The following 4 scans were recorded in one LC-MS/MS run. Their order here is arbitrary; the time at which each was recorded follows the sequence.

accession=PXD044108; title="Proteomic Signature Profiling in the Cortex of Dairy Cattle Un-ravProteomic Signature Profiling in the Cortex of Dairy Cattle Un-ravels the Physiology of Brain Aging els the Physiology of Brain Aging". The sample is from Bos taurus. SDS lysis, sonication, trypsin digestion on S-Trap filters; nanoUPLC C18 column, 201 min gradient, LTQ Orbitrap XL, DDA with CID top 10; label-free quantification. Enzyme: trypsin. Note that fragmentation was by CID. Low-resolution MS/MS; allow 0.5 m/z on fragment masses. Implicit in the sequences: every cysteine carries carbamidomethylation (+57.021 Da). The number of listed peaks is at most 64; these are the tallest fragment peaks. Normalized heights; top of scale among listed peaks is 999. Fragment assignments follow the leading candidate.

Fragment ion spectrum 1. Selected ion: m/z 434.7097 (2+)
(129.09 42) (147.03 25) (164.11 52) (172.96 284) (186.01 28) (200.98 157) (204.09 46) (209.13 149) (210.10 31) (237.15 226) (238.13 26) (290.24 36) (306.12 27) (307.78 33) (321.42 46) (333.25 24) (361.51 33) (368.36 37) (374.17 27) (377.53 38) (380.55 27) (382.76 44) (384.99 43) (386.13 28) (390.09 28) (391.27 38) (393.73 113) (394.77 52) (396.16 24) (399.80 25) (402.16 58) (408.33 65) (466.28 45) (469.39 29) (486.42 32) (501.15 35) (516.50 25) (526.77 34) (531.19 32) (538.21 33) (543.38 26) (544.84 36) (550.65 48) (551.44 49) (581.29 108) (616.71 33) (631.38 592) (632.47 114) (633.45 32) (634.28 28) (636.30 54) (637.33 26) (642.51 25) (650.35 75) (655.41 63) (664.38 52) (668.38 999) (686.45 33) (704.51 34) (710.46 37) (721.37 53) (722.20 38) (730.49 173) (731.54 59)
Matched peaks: 466.28 = y4, 581.29 = y5, 668.38 = y6, 650.35 = y6-18
Putative peptide: SLSDM[+15.9949]TAK
Chance of being right: 0.99
Close rivals: n/a
Elution time: 28.2 minutes

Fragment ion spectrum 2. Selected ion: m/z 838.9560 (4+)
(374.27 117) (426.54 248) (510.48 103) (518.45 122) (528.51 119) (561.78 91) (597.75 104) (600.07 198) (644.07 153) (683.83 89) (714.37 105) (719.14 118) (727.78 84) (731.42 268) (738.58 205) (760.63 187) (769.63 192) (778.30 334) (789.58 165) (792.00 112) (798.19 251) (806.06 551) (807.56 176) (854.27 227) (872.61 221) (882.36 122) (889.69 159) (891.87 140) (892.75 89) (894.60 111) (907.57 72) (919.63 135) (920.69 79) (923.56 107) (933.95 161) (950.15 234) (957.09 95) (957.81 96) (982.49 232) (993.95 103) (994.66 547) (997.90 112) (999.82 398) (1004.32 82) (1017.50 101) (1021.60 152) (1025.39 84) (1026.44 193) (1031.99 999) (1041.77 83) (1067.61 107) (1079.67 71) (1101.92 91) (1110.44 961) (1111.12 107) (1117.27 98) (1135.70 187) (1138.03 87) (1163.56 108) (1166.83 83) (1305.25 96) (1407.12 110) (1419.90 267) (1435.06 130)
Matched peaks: 374.27 = y3, 760.63 = y7, 1021.60 = y9, 1419.90 = y13, 999.82 = y27^3, 738.58 = b6, 426.54 = b7^2, 789.58 = b14^2, 854.27 = b15^2, 1025.39 = b18^2, 1166.83 = b21^2, 778.30 = b21^3, 923.56 = b25^3, 1031.99 = b28^3, 1110.44 = y20^2 or b20^2
Putative peptide: LKDHMLIPVSNSELEKVDGLLTCSSVLINK
Chance of being right: 0.99
Close rivals: n/a
Elution time: 151.0 minutes

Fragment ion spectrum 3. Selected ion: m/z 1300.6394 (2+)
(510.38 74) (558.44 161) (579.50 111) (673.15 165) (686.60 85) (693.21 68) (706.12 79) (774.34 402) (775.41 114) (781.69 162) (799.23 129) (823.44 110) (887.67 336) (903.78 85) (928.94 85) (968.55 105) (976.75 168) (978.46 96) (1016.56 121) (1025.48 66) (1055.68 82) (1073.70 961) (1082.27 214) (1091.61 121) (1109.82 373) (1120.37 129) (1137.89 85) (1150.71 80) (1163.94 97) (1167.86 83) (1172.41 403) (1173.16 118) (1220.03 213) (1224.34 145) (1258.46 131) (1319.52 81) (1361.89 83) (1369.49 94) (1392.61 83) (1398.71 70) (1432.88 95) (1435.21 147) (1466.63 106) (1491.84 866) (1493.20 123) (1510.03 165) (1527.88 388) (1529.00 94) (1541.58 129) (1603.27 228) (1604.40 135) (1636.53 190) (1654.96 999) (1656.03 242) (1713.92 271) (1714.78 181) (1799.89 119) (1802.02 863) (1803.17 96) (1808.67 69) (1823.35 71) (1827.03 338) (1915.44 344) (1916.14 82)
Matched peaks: 558.44 = y5, 774.34 = y7, 887.67 = y8, 1016.56 = y9, 1073.70 = y10, 1491.84 = y14, 1654.96 = y15, 1802.02 = y16, 1915.44 = y17, 686.60 = b7, 1109.82 = b10, 1527.88 = b14, 1713.92 = b16, 1827.03 = b17, 1055.68 = y10-18, 781.69 = b8-18, 1091.61 = b10-18, 775.41 = y7 isotope, 1529.00 = b14 isotope, 1656.03 = y15 isotope, 1714.78 = b16 isotope, 1803.17 = y16 isotope
Putative peptide: ASDSPIDLFYGDFVGEISEAVIQK
Chance of being right: 0.99
Close rivals: n/a
Elution time: 177.0 minutes

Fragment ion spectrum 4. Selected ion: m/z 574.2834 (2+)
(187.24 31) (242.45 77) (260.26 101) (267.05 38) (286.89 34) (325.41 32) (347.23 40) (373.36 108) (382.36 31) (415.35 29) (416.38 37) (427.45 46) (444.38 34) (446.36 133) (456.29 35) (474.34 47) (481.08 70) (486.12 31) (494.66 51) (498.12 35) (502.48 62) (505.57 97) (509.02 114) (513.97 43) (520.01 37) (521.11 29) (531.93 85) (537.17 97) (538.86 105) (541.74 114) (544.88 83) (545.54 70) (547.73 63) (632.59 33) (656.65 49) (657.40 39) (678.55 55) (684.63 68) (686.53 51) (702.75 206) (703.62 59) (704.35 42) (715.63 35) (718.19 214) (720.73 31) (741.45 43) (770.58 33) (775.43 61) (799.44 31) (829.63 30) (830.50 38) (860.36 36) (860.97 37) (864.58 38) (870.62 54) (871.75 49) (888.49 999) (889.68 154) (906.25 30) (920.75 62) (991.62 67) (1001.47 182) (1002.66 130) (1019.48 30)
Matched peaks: 260.26 = y2, 446.36 = y4, 704.35 = y6, 775.43 = y7, 991.62 = y9, 373.36 = b3, 444.38 = b4, 888.49 = b8, 1001.47 = b9, 686.53 = y6-18, 741.45 = b7-18, 416.38 = a4, 889.68 = b8 isotope, 1002.66 = b9 isotope
Putative peptide: RSEAEEGEIK
Chance of being right: 0.99
Close rivals: n/a
Elution time: 30.1 minutes